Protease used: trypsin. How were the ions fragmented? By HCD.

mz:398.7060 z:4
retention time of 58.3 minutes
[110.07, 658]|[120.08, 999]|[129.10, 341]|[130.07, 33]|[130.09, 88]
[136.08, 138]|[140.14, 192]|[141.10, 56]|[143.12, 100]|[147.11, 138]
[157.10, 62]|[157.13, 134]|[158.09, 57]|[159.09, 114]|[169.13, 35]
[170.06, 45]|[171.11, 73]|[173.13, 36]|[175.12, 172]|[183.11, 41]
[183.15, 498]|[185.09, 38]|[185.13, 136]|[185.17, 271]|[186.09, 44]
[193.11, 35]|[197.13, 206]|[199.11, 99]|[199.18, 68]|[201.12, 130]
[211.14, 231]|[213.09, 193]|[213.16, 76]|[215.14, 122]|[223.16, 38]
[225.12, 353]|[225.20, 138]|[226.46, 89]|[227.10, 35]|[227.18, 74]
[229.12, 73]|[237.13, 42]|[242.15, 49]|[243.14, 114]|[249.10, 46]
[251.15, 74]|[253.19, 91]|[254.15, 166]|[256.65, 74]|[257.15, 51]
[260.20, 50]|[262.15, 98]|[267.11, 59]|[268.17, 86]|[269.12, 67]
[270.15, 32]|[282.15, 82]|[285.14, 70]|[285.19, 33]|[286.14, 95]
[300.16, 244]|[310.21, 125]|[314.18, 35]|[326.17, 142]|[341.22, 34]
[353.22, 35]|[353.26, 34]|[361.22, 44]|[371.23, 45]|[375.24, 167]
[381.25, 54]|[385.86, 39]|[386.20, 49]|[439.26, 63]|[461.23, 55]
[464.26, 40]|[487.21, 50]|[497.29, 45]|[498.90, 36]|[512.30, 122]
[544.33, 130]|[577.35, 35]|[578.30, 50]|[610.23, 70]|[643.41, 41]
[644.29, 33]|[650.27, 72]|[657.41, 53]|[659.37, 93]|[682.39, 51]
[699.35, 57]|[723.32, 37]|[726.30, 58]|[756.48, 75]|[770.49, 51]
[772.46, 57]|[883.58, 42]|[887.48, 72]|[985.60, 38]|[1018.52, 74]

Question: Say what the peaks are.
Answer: 175.12 -> y1 | 262.15 -> y2 | 375.24 -> y3 | 512.30 -> y4 | 256.65 -> y4^2+ | 659.37 -> y5 | 772.46 -> y6 | 887.48 -> y7 | 1018.52 -> y8 | 578.30 -> y9^2+ | 385.86 -> y9^3+ | 461.23 -> y11^3+ | 211.14 -> b2 | 158.09 -> y1-NH3 | 183.15 -> a2 | 610.23 -> int PEHMD | 110.07 -> Imm-H | 120.08 -> Imm-F

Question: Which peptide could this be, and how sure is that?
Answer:
  PIPEHMDIFHLSR, 99%

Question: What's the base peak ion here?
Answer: It is Imm-F at m/z 120.08: the immonium ion of phenylalanine.

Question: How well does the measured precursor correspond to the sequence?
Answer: Compared with the calculated m/z (398.7067), the error amounts to -1.7 ppm.